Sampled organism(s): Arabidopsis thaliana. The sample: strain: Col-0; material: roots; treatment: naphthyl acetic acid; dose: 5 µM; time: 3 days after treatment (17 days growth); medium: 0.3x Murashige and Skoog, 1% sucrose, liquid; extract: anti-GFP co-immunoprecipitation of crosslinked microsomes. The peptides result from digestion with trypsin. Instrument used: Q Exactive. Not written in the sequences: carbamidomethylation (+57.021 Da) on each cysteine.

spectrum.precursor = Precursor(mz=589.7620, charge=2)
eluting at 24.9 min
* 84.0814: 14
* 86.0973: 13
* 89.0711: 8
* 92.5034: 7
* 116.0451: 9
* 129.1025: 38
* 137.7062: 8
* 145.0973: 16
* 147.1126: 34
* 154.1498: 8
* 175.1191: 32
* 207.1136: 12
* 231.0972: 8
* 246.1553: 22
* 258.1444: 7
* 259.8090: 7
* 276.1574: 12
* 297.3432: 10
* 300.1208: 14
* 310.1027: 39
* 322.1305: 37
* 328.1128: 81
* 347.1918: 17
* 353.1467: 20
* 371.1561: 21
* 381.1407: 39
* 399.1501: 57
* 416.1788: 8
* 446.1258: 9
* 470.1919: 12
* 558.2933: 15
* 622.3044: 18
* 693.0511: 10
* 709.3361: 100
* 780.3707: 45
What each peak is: 84.0814 imm. K-NH3; 129.1025 y1-H2O; 147.1126 y1; 258.1444 y2-H2O; 276.1574 y2; 300.1208 a3; 310.1027 b3-H2O; 328.1128 b3; 347.1918 y3; 371.1561 a4; 381.1407 b4-H2O; 399.1501 b4; 470.1919 b5; 622.3044 y6; 709.3361 y7; 780.3707 y8
Proposed peptide: [Gln->pyro-Glu]-QDTAASSSTAEK
Conf.: 0.99
Alternatives: none in contention
Mods: cyclisation to pyroglutamate on the N-terminus
Chemical formula: C46H75N13O23
Calculated monoisotopic mass: 1177.5099 Da
Precursor error: -0.4 ppm
Matched intensity: 68%
Bond coverage: 7 of 11
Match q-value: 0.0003
Source protein: Ras-related protein RABE1d (RABE1D, Q9LZD4)
Protein's organism: Arabidopsis thaliana
Measured neutral mass: 1177.509 Da
Order not fixed by the main ion series: Q1-T3, S7-T9